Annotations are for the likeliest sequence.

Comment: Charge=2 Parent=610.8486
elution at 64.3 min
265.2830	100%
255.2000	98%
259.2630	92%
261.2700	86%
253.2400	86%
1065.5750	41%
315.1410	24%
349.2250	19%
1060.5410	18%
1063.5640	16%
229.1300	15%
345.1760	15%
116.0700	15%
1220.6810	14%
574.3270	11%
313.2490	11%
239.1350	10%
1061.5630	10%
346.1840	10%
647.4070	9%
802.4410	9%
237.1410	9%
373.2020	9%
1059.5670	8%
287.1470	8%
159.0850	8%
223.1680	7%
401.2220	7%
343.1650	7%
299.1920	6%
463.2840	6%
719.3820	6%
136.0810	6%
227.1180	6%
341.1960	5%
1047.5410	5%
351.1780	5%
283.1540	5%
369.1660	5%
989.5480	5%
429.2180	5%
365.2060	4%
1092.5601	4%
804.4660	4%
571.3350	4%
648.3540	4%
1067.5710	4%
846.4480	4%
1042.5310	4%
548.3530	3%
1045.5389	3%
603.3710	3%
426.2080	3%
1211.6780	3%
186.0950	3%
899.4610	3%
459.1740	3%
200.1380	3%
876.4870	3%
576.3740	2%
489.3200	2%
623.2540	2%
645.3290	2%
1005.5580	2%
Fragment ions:
mz,ion
346.1840,y3
645.3290,y6
463.2840,b2
576.3740,b3
647.4070,b4
989.5480,b7
Suggested sequence: [+304.2071]-ASIAIDNGR [90%]
Molecular formula: C45[13C]7H90N14[15N]2O17 | Theoretical neutral mass: 1219.6845 Da | Error: -1.5 ppm | Backbone bonds with an ion: 5 of 8 | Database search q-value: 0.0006

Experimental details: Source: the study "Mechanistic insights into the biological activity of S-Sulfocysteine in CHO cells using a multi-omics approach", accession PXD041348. The biological material was derived from Cricetulus griseus. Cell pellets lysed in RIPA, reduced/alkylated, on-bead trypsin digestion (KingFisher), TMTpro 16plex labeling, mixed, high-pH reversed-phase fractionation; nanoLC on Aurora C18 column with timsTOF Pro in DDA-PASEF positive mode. The protein sample was treated with trypsin for digestion. Acquisition was done on timsTOF Pro.